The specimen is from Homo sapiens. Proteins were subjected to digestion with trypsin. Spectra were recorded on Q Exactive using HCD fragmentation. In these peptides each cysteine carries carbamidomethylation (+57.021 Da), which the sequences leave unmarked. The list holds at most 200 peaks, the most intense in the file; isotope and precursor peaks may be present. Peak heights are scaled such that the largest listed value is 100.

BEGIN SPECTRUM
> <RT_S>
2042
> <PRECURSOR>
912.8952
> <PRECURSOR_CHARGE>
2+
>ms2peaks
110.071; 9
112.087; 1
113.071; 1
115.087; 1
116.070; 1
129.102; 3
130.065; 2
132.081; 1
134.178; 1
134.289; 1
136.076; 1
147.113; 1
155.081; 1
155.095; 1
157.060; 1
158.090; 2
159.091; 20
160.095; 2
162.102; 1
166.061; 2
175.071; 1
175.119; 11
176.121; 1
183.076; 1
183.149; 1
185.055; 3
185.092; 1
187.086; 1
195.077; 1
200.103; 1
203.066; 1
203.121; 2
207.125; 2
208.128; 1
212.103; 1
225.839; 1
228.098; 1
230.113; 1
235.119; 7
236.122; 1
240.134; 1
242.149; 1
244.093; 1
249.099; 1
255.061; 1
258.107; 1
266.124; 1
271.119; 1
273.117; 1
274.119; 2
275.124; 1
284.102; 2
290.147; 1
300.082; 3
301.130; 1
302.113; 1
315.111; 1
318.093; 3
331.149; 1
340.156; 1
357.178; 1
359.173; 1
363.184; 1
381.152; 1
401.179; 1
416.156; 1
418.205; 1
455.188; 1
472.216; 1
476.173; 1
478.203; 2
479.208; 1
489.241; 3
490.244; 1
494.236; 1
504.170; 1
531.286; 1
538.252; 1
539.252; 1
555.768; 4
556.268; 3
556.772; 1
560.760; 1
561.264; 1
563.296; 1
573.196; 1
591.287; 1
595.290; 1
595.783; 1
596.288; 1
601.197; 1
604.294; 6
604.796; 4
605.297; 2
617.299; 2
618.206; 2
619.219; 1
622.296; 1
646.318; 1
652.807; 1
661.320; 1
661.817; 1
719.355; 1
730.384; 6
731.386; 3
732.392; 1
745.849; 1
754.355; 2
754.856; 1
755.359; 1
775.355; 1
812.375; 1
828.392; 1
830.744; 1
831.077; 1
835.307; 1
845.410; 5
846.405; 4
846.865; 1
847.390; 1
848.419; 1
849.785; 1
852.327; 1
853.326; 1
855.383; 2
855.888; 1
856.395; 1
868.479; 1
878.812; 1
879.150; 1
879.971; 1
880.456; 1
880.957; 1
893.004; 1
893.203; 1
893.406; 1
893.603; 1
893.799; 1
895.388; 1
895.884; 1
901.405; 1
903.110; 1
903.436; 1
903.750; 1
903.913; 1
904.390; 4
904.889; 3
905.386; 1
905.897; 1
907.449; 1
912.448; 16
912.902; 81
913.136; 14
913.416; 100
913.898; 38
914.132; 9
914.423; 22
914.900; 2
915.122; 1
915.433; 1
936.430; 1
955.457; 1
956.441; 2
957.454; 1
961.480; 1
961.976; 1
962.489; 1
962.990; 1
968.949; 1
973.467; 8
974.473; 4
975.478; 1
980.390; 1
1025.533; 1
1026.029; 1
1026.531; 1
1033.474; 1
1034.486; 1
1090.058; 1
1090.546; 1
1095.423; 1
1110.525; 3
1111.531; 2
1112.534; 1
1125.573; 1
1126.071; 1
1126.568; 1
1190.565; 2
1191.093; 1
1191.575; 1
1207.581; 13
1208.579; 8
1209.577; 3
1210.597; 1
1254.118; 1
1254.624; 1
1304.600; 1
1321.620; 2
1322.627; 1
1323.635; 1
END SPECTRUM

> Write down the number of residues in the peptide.
It has 15 residues.

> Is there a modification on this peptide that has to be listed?
None to report.

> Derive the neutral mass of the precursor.
1823.776 Da, from (m/z − 1.00728) × 2.

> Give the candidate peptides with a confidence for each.
DSDWNPHQDLQAQDR (very high)

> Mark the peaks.
  110.07 imm H
  112.09 imm R-17
  158.09 y1-17
  159.09 imm W
  160.10 imm W+i
  175.07 a2
  175.12 y1
  176.12 y1+i
  185.06 b2-18
  200.10 int(QA)
  203.07 b2
  207.13 int(PH-28)
  208.13 int(PH-28)+i
  212.10 int(NP)
  235.12 int(PH)
  236.12 int(PH)+i
  242.15 int(LQ)
  244.09 int(QD)
  266.12 int(HQ)
  273.12 y2-17
  274.12 int(DW-28)
  275.12 int(DW-28)+i
  290.15 y2
  300.08 b3-18
  301.13 int(WN)
  302.11 int(DW)
  318.09 b3
  357.18 int(QDL)
  381.15 int(HQD)
  401.18 y3-17
  416.16 int(DWN)
  418.21 y3
  472.22 y4-17
  478.20 int(PHQD)
  479.21 int(PHQD)+i
  489.24 y4
  490.24 y4+i
  494.24 int(HQDL)
  504.17 b4
  555.77 y9(2+)
  556.27 y9(2+)+i
  556.77 y9(2+)+2i
  591.29 int(PHQDL)
  595.29 y10-18(2+)
  595.78 y10-17(2+)
  596.29 y10-17(2+)+i
  604.29 y10(2+)
  604.80 y10(2+)+i
  605.30 y10(2+)+2i
  617.30 y5
  652.81 y11-17(2+)
  661.32 y11(2+)
  661.82 y11(2+)+i
  730.38 y6
  731.39 y6+i
  732.39 y6+2i
  754.36 y12(2+)
  754.86 y12(2+)+i
  755.36 y12(2+)+2i
  828.39 y7-17
  835.31 b7-17
  845.41 y7
  846.87 y14-17(2+)
  852.33 b7
  853.33 b7+i
  855.38 y14(2+)
  855.89 y14(2+)+i
  856.40 y14(2+)+2i
  904.39 precursor-17(2+)
  904.89 precursor-17(2+)+i
  905.39 precursor-17(2+)+2i
  912.90 precursor(2+)
  955.46 y8-18
  956.44 y8-17
  973.47 y8
  974.47 y8+i
  975.48 y8+2i
  980.39 b8
  1110.53 y9
  1111.53 y9+i
  1112.53 y9+2i
  1190.57 y10-17
  1191.58 y10-17+i
  1207.58 y10
  1208.58 y10+i
  1209.58 y10+2i
  1304.60 y11-17
  1321.62 y11
  1322.63 y11+i
  1323.64 y11+2i

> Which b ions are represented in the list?
b2, b3, b4, b7 and b8.

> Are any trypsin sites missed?
None.

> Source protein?
SWI/SNF-related matrix-associated actin-dependent regulator of chromatin subfamily A member 2 (SMARCA2, P51531), residues 1145 to 1159; the same sequence is also encoded elsewhere (other genes: 1).